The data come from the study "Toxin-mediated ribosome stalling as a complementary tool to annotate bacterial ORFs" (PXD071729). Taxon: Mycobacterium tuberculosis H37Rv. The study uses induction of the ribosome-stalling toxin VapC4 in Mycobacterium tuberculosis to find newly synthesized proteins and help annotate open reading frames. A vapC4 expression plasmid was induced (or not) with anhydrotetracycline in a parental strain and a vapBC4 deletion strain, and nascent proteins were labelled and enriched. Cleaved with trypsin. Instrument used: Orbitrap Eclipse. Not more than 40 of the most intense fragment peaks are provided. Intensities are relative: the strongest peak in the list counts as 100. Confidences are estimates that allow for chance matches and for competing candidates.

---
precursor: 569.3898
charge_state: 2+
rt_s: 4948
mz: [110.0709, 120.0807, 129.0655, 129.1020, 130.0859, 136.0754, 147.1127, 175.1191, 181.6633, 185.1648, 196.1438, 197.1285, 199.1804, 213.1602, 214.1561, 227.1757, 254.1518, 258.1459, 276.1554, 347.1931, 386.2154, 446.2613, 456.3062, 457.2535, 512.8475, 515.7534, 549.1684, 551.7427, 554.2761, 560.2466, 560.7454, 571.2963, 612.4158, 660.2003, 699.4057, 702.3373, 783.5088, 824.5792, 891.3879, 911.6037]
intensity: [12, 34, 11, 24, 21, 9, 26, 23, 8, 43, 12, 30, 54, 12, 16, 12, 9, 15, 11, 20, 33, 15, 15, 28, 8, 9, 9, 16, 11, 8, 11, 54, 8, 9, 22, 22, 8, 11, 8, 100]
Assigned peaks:
129.1020: y_1-H2O
130.0859: y_1-NH3
147.1127: y_1
199.1804: a_2
227.1757: b_2
456.3062: y_8(2+)
512.8475: y_9(2+)
612.4158: y_5
824.5792: y_7
911.6037: y_8
Putative IDs: {"LISVLRPVLK": 0.99}
Formula: C54H100N14O12; Bonds covered: 5 of 9; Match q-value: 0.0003; From protein: Phospholipid/glycerol acyltransferase domain-containing protein (Rv1428c, O06830); Organism: Mycobacterium tuberculosis; Residues whose order the peaks leave open: V4-L5, R6-L9